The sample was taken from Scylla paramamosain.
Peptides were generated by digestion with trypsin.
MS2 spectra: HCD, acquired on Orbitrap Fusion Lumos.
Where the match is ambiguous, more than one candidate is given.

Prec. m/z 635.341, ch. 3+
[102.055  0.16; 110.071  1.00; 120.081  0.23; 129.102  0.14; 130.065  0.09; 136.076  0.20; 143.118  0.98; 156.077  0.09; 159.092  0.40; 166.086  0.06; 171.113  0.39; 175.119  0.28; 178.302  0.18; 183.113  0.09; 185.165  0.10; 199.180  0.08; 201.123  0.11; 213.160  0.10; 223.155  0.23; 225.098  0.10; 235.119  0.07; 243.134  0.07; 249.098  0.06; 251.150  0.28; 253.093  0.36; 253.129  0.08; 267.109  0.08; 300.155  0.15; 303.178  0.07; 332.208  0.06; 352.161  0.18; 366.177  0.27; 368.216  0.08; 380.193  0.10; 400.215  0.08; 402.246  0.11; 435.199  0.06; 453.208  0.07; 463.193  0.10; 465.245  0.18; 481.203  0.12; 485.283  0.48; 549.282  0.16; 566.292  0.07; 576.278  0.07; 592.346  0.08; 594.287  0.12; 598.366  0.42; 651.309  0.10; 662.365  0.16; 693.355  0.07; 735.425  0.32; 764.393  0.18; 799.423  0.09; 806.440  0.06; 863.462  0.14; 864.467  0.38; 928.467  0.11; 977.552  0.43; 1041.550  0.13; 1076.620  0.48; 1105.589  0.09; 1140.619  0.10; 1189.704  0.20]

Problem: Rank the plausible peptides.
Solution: GLEVDHLVIEHIM(+15.99)VQR
ID confidence: firm

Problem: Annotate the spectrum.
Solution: imm. H 110.071 | a2 143.118 | y4-CH4SO 485.283 | y9-CH4SO 1076.620 | y8-CH4SO 977.552 | y5-CH4SO 598.366 | b2 171.113 | y7-CH4SO 864.467 | y6-CH4SO 735.425 | y1 175.119 | internal DHL 366.177 | y10-CH4SO 1189.704 | b7 764.393 | internal VDHL 465.245 | internal VDH 352.161 | imm. E 102.055 | y4 549.282 | y5 662.365 | b3 300.155 | b8 863.462 | y8 1041.550 | internal EVDH 481.203 | y7 928.467 | y3 402.246 | y9 1140.619 | b6 651.309 | internal IEH 380.193 | b10 1105.589 | y6 799.423 | y6-CH4SO++ 368.216 | y6++ 400.215 | y2 303.178